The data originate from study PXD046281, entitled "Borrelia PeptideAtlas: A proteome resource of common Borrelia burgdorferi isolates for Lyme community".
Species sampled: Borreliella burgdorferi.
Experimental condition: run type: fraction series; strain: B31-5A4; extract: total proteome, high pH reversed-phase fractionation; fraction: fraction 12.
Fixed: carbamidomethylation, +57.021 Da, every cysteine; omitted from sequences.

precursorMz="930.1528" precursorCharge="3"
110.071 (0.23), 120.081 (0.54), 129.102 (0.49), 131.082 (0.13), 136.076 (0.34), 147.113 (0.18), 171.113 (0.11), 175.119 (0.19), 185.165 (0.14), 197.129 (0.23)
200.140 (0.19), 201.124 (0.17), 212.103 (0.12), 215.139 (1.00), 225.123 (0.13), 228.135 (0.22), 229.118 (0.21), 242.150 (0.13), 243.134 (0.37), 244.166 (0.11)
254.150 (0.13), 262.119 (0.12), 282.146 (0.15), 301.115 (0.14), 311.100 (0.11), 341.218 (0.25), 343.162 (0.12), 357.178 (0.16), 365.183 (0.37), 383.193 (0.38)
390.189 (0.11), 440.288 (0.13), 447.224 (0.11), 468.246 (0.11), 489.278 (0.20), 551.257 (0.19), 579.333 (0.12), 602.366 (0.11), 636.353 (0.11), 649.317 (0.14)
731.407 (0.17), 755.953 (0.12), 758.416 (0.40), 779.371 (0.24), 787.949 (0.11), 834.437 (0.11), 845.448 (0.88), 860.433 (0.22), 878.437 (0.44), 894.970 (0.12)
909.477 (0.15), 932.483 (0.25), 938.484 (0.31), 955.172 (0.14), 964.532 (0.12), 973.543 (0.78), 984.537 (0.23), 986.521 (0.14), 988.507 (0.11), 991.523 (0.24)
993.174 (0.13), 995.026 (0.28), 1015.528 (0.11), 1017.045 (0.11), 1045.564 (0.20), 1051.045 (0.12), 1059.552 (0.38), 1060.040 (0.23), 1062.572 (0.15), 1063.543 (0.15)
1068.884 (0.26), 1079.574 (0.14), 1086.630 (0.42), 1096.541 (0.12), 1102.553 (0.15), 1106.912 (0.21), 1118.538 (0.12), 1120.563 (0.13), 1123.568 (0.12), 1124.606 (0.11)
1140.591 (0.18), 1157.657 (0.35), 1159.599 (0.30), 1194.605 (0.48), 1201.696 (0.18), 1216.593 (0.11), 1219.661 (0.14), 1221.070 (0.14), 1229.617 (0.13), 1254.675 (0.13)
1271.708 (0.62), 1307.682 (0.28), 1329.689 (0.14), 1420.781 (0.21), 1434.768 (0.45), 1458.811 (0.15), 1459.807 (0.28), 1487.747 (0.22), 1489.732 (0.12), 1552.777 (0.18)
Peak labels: nothing assigned
Rank 1: unknown